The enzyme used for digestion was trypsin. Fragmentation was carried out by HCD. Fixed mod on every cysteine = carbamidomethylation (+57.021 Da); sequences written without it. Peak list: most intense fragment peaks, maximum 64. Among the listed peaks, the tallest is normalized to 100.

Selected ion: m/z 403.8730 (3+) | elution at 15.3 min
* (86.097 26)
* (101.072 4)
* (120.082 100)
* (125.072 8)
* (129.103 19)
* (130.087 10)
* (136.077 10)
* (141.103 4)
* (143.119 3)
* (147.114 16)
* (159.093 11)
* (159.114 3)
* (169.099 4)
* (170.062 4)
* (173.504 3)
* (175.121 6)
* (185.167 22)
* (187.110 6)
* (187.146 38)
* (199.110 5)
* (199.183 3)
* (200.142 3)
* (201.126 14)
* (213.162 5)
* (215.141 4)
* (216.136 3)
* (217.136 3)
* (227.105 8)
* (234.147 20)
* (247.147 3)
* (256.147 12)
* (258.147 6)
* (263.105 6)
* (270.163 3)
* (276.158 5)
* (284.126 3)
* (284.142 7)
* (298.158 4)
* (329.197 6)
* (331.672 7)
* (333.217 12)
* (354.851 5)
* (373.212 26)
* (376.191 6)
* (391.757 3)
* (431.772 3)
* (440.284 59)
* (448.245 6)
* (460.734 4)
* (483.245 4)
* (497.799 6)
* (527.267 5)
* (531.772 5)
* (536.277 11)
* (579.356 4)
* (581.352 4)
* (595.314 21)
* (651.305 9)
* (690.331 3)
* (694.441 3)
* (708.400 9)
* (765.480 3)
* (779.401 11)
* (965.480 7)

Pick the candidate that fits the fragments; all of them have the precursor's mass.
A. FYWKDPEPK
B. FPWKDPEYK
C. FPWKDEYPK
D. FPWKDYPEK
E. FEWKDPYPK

D, FPWKDYPEK. b and y ions matched in the spectrum: 4 for A, 7 for B, 7 for C, 10 for D and 2 for E.

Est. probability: 0.99
What each peak is: 120.08 = immonium F, 129.10 = y1-H2O, 130.09 = y1-NH3, 136.08 = immonium Y, 147.11 = y1, 159.09 = immonium W, 187.11 = y3++, 217.14 = a2, 258.15 = y2-H2O, 276.16 = y2, 354.85 = y8+++, 373.21 = y3, 483.25 = y7++, 527.27 = internal-PWKD, 531.77 = y8++, 536.28 = y4, 651.31 = y5, 690.33 = internal-PWKDY, 779.40 = y6, 965.48 = y7
Probable co-eluting peptide: VLFDVSK (2+), giving 213.16 = b2, 234.15 = y2, 333.22 = y3, 448.25 = y4, 595.31 = y5, 708.40 = y6